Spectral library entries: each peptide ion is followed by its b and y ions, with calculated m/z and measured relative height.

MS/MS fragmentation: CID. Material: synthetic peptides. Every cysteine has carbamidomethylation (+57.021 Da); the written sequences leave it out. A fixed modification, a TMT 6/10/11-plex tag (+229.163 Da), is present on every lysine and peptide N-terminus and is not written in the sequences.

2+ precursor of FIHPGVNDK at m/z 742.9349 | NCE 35
1109.594; 31 (b8) / 1108.631; 12 (y8) / 995.547; 21 (y7) / 994.567; 2 (b7)
880.524; 4 (b6) / 858.488; 100 (y6) / 781.456; 3 (b5) / 761.435; 16 (y5)
724.434; 9 (b4) / 704.414; 8 (y4) / 627.382; 61 (b3) / 605.346; 9 (y3)
555.301; 2 (b8 2+) / 498.277; 2 (y7 2+) / 491.303; 10 (y2) / 490.323; 38 (b2)
429.748; 3 (y6 2+) / 377.239; 28 (b1) / 376.276; 38 (y1)

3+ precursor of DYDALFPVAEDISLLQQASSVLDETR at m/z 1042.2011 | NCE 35
1891.989; 11 (b15) / 1778.905; 10 (b14) / 1665.821; 4 (b13) / 1659.891; 1 (y15)
1578.789; 16 (b12) / 1546.807; 5 (y14) / 1465.705; 7 (b11) / 1459.775; 3 (y13)
1390.703; 3 (y25 2+) / 1350.678; 10 (b10) / 1346.691; 12 (y12) / 1309.171; 4 (y24 2+)
1251.658; 4 (y23 2+) / 1233.607; 26 (y11) / 1221.635; 9 (b9) / 1216.139; 10 (y22 2+)
1159.597; 3 (y21 2+) / 1150.598; 15 (b8) / 1105.548; 23 (y10) / 1086.063; 6 (y20 2+)
1051.530; 1 (b7) / 988.003; 5 (y18 2+) / 977.490; 32 (y9) / 954.477; 100 (b6)
952.484; 11 (y17 2+) / 906.453; 43 (y8) / 887.963; 7 (y16 2+) / 830.449; 4 (y15 2+)
819.421; 37 (y7) / 807.409; 36 (b5) / 773.907; 5 (y14 2+) / 732.389; 31 (y6)
730.391; 3 (y13 2+) / 694.325; 12 (b4) / 673.849; 2 (y12 2+) / 633.320; 56 (y5)
623.287; 8 (b3) / 617.307; 3 (y11 2+) / 553.278; 1 (y10 2+) / 520.236; 43 (y4)
508.260; 2 (b2) / 489.249; 4 (y9 2+) / 405.209; 13 (y3) / 345.197; 2 (b1)

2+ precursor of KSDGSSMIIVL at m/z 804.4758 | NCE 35
1377.781; 1 (b9) / 1264.697; 3 (b8) / 1151.613; 2 (b7) / 789.487; 4 (b3)
738.928; 44 (b10 2+) / 689.394; 100 (b9 2+) / 675.411; 3 (y6) / 632.852; 64 (b8 2+)
576.310; 21 (b7 2+)

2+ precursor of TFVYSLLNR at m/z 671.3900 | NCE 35
1167.661; 38 (b8) / 1053.618; 54 (b7) / 1011.562; 100 (y8) / 940.534; 73 (b6)
864.494; 62 (y7) / 827.450; 66 (b5) / 765.425; 88 (y6) / 740.418; 48 (b4)
602.362; 33 (y5) / 577.355; 79 (b3) / 515.330; 11 (y4) / 478.286; 54 (b2)
432.751; 2 (y7 2+) / 402.246; 8 (y3) / 331.218; 36 (b1) / 289.162; 5 (y2)
258.169; 1 (y4 2+)

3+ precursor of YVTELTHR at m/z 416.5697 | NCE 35
936.524; 4 (b6) / 835.476; 13 (b5) / 756.400; 2 (y6) / 722.392; 100 (b4)
655.352; 26 (y5) / 593.350; 33 (b3) / 537.295; 17 (b7 2+) / 526.310; 80 (y4)
492.302; 61 (b2) / 428.238; 4 (y7 2+) / 413.226; 6 (y3) / 393.234; 20 (b1)
378.704; 31 (y6 2+) / 328.180; 20 (y5 2+) / 312.178; 41 (y2) / 263.658; 35 (y4 2+)
207.116; 15 (y3 2+) / 175.119; 41 (y1) / 156.593; 7 (y2 2+)

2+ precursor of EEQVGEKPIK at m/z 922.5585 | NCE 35
1485.904; 13 (y9) / 1468.841; 30 (b9) / 1356.861; 16 (y8) / 1355.757; 5 (b8)
1258.704; 77 (b7) / 1228.803; 24 (y7) / 1129.734; 88 (y6) / 1072.713; 12 (y5)
943.670; 74 (y4) / 901.446; 74 (b6) / 772.404; 18 (b5) / 743.456; 53 (y9 2+)
734.924; 32 (b9 2+) / 715.382; 51 (b4) / 678.934; 31 (y8 2+) / 629.856; 22 (b7 2+)
616.314; 78 (b3) / 614.905; 16 (y7 2+) / 586.413; 100 (y3) / 565.371; 15 (y6 2+)
536.860; 4 (y5 2+) / 489.360; 10 (y2) / 488.255; 34 (b2) / 376.276; 40 (y1)
359.213; 19 (b1)

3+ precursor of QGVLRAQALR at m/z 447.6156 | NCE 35
1053.637; 1 (b8) / 627.403; 8 (b4) / 583.864; 100 (b9 2+) / 558.336; 33 (y5)
527.322; 53 (b8 2+) / 514.319; 43 (b3) / 491.803; 31 (b7 2+) / 487.299; 11 (y4)
463.798; 1 (y8 2+) / 427.774; 12 (b6 2+) / 415.250; 22 (b2) / 414.264; 5 (y7 2+)
392.256; 29 (b5 2+) / 359.240; 9 (y3) / 358.229; 6 (b1) / 288.203; 2 (y2)
279.672; 1 (y5 2+) / 244.153; 4 (y4 2+) / 175.119; 19 (y1)

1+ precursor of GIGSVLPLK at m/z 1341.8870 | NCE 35
1055.703; 10 (y8) / 966.619; 32 (b8) / 942.619; 24 (y7) / 885.597; 6 (y6)
853.534; 7 (b7) / 798.565; 5 (y5) / 756.482; 100 (b6) / 699.497; 34 (y4)
643.398; 51 (b5) / 586.413; 91 (y3) / 544.329; 24 (b4) / 489.360; 2 (y2)
457.297; 6 (b3) / 400.276; 3 (b2) / 376.276; 4 (y1)

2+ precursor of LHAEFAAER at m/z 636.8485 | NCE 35
1098.578; 38 (b8) / 969.536; 20 (b7) / 930.443; 100 (y8) / 898.498; 22 (b6)
827.461; 13 (b5) / 793.384; 43 (y7) / 722.347; 20 (y6) / 680.393; 40 (b4)
593.304; 48 (y5) / 551.350; 20 (b3) / 549.793; 11 (b8 2+) / 485.271; 19 (b7 2+)
480.313; 25 (b2) / 465.725; 23 (y8 2+) / 449.753; 38 (b6 2+) / 446.236; 6 (y4)
414.234; 27 (b5 2+) / 375.199; 4 (y3) / 343.254; 51 (b1) / 340.700; 8 (b4 2+)
304.162; 3 (y2)

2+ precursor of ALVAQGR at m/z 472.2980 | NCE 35
769.477; 21 (b6) / 712.456; 29 (b5) / 643.389; 32 (y6) / 584.397; 41 (b4)
530.305; 28 (y5) / 513.360; 41 (b3) / 431.236; 21 (y4) / 414.291; 100 (b2)
360.199; 8 (y3) / 322.198; 9 (y6 2+) / 301.207; 26 (b1) / 265.656; 1 (y5 2+)
232.140; 9 (y2) / 216.122; 3 (y4 2+) / 175.119; 21 (y1)